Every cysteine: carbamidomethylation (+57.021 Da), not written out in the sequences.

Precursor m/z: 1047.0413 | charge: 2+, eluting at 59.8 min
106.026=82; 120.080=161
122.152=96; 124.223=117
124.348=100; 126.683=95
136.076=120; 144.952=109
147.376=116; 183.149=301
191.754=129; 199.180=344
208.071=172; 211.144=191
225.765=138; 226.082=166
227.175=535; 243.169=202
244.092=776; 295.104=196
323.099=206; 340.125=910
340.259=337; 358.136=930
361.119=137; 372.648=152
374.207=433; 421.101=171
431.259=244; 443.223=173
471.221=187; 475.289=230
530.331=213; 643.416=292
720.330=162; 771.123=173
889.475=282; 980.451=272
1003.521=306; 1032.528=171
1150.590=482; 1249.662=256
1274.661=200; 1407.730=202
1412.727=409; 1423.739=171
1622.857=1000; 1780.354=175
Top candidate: ENNLPIYVFNMDIVGNLK
Assignment confidence: 0.99
Alternative assignments: none
Modified residues: none
Theoretical neutral mass: 2092.0663 Da
Error: +0.8 ppm
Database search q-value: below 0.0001
Source protein: Uridylate kinase (pyrH, A0A2D3LJI7)
Species: Prevotella intermedia
Order taken from the database: E1-N2, P5-I6, M11-D12, G15-K18
Peak assignments: 120.08 (imm F); 136.08 (imm Y); 183.15 (int(LP-CO)); 211.14 (int(LP)); 226.08 (b2-H2O); 243.17 (y2-NH3); 244.09 (b2); 340.13 (b3-H2O); 358.14 (b3); 361.12 (int(NMD)); 374.21 (int(PIY)); 431.26 (y4); 443.22 (a4); 471.22 (b4); 530.33 (y5); 643.42 (y6); 889.48 (y8); 1003.52 (y9); 1150.59 (y10); 1249.66 (y11); 1412.73 (y12); 1622.86 (y14)

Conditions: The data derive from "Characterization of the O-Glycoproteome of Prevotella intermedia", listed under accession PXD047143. Sample: Prevotella intermedia ATCC 25611 = DSM 20706. Proteolysis was carried out with trypsin. The mass spectrometer used for acquisition was Orbitrap Fusion Lumos.